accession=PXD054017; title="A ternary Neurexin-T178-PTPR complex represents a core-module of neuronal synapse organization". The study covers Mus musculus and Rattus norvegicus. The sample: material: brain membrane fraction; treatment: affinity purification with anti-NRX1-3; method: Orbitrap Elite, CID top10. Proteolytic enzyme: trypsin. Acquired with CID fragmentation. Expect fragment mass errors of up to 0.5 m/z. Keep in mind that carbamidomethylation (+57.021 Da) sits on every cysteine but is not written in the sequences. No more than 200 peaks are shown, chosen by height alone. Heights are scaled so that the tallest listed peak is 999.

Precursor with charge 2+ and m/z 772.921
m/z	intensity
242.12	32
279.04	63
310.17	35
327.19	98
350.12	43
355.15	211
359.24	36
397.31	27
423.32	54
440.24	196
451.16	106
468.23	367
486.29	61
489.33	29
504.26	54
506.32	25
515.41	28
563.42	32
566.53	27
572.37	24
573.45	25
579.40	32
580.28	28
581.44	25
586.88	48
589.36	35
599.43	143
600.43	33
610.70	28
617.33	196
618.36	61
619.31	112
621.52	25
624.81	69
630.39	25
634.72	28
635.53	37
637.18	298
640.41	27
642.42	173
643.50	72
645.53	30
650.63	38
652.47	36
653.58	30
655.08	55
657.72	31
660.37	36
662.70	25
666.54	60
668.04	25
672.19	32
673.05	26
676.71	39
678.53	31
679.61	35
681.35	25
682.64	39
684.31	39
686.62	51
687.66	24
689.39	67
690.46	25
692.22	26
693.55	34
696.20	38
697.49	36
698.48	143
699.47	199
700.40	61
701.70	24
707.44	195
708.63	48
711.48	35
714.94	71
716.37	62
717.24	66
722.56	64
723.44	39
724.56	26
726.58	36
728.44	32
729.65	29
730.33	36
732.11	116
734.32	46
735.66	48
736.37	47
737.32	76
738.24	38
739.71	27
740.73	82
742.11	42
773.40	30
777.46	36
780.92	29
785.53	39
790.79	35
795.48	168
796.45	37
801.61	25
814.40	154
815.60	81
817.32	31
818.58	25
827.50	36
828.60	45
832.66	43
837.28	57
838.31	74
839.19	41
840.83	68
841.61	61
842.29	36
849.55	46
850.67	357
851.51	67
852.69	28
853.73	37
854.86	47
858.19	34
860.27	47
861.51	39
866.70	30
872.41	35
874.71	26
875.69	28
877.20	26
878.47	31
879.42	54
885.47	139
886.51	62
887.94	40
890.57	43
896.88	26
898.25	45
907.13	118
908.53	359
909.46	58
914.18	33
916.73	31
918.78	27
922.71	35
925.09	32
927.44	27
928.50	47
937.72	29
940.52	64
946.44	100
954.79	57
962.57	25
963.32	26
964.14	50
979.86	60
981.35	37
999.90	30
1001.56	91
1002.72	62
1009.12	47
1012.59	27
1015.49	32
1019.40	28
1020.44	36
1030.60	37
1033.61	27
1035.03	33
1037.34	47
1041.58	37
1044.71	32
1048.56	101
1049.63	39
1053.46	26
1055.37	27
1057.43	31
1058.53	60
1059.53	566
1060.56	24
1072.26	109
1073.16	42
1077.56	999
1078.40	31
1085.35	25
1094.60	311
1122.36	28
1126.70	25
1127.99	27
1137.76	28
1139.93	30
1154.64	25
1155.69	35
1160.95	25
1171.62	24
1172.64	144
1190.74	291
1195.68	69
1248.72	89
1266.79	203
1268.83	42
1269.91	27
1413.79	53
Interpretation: AGLILPTELWTAM(ox)L (prob. 0.99)
PTMs: oxidation on M13 | Theoretical neutral mass: 1543.8320 Da | Cleavage: one end was not made by the enzyme
Assigned peaks: b3 at 242.12; y2 at 279.04; a4 at 327.19; y3 at 350.12; b4 at 355.15; a5 at 440.24; y4 at 451.16; b5 at 468.23; y5-H2O at 619.31; y5 at 637.18; b8-H2O at 777.46; b8 at 795.48; b8 iso1 at 796.45; y7 at 879.42; b9-H2O at 890.57; b9 at 908.53; b9 iso1 at 909.46; y9 at 1077.56; y9 iso1 at 1078.40; b10 at 1094.60; y10-H2O at 1172.64; y10 at 1190.74; b11 at 1195.68; b12-H2O at 1248.72; b12 at 1266.79; b13 at 1413.79